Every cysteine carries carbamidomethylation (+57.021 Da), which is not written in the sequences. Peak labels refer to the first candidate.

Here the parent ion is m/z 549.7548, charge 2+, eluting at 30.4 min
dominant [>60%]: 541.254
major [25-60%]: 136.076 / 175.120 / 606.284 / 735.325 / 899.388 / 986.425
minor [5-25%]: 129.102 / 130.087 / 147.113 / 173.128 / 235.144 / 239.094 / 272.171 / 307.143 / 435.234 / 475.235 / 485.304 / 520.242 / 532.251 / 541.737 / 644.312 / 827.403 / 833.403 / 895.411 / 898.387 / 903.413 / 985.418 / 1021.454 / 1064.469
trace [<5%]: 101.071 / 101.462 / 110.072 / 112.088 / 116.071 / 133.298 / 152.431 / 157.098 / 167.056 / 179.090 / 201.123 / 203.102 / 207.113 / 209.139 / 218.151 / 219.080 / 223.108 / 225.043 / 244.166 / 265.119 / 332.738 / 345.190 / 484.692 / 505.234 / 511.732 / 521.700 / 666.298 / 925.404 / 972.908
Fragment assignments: y1 +R at 175.12, y4 +NSE at 505.23, y5 +T at 606.28, y6 +E at 735.33, y7 +Y at 898.39, y8 +S at 985.42, b2 +IS at 201.12, a2 at 173.13, imm R-17 at 112.09, imm Y at 136.08
Potential peptides: {"ISYETNSER": "confident"}
Mods: none
Formula: C45H71N13O19
Theoretical neutral mass: 1097.4989 Da
Precursor mass error: -3.5 ppm
Intensity explained: 30%
Backbone bonds with an ion: 6 of 8
From protein: Bent, isoform F (bt, D1YSG0)
Location: 6212-6220

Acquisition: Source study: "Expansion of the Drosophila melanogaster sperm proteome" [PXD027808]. Taxon: Drosophila melanogaster. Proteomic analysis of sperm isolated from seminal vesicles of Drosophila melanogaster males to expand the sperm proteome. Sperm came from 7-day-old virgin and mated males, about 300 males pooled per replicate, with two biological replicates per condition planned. Conditions of this sample: strain: w1118; material: sperm from seminal vesicles; time: 7 days old; medium: cornmeal medium. Protein digestion was performed with trypsin. Measured on Q Exactive.